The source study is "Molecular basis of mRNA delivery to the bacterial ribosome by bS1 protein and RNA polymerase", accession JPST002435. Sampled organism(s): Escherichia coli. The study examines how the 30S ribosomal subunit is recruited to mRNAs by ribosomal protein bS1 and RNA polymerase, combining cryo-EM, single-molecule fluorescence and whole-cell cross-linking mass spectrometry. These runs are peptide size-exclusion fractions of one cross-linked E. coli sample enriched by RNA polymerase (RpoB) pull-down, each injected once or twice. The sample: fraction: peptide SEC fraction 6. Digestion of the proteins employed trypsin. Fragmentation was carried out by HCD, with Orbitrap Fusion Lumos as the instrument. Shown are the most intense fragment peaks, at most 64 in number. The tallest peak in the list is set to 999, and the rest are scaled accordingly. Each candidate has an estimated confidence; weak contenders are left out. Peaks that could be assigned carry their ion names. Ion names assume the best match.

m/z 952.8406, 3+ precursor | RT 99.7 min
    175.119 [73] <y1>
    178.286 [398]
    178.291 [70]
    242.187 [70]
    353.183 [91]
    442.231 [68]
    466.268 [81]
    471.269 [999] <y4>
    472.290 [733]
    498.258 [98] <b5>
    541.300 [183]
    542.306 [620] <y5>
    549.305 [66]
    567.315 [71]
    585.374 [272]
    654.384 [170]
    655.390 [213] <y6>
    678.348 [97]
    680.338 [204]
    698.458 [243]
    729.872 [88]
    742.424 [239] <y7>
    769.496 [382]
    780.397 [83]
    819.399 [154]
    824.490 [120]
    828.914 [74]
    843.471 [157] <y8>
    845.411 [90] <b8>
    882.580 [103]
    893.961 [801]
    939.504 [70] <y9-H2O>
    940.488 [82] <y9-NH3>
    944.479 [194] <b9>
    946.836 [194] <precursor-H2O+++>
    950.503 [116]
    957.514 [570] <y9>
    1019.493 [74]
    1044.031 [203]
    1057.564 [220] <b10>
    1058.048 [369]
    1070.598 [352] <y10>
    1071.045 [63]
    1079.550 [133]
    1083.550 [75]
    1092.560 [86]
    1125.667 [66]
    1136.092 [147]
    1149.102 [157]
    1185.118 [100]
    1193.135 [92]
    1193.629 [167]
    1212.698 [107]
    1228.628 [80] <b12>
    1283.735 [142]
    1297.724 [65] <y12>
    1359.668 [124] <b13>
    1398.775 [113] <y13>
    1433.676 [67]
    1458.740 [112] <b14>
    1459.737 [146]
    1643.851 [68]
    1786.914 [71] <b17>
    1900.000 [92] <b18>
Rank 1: APTDLSLM(ox)VLGNMVTNLINTSIAPAQR - confident
Chemical formula: C122H210N34O40S2; Mass error: +4.0 ppm; Share of listed intensity explained: 41%; Backbone bonds with an ion: 16 of 26; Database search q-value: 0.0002; Measured neutral mass: 2855.500 Da; Stretches of unproven order: A1-L5, S6-M8, G11-N12, N16-L17, P24-Q26
Probable co-eluting peptide: SGSPLVIGLGMGENFIASDQLALLPVTR [z=3] - b5 442.23, y4 472.29, b6 541.30, y5 585.37, b7 654.38, y6 698.46, y7 769.50, b9 824.49, y8 882.58, y10 1125.67, y11 1212.70, y12 1283.74, b15 1459.74, b17 1643.85